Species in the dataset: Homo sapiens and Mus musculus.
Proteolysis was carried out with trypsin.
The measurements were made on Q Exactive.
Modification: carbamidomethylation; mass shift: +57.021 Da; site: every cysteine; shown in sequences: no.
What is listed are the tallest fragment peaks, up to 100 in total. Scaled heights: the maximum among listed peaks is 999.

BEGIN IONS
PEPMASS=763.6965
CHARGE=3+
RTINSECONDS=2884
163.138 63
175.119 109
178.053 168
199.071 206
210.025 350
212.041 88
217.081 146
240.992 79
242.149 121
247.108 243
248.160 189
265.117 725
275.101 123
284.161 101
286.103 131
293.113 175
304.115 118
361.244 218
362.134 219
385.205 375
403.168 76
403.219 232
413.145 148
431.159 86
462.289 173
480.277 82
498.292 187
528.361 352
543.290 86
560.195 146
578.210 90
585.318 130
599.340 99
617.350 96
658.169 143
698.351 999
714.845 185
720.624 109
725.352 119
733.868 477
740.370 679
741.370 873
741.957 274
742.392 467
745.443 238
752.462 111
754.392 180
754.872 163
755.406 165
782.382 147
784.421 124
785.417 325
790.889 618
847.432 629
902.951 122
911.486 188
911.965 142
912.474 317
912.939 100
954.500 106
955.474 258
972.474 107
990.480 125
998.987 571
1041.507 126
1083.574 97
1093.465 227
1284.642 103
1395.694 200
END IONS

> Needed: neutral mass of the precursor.
Neutral mass: 2288.068 Da; formula: (m/z − 1.00728) × 3.

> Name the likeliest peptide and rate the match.
1. EYSSELNAPSQESDSHPRKK [99%]

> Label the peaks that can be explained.
698.351: y12^2+
265.117: a2
847.432: y15^2+
790.889: y14^2+
998.987: y18^2+
733.868: y13^2+
528.361: y4
955.474: y17^2+
362.134: b3-H2O
199.071: internal-SE-H2O
1395.694: y12
293.113: b2
782.382: y14-NH3^2+
217.081: internal-SE
911.965: y16^2+
286.103: internal-SSE-H2O
990.480: y18-NH3^2+
275.101: b2-H2O
902.951: y16-H2O^2+
725.352: y13-NH3^2+
304.115: internal-SSE
752.462: y6
954.500: y8
1083.574: y9
578.210: b5-H2O

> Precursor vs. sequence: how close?
Referenced to the computed m/z of 763.6962, the error is +0.3 ppm.

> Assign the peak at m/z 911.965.
Peak at m/z 911.965, assigned y16^2+: the last 16 residues (ELNAPSQESDSHPRKK), charge 2+.

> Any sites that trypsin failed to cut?
2 missed: after R18 and K19.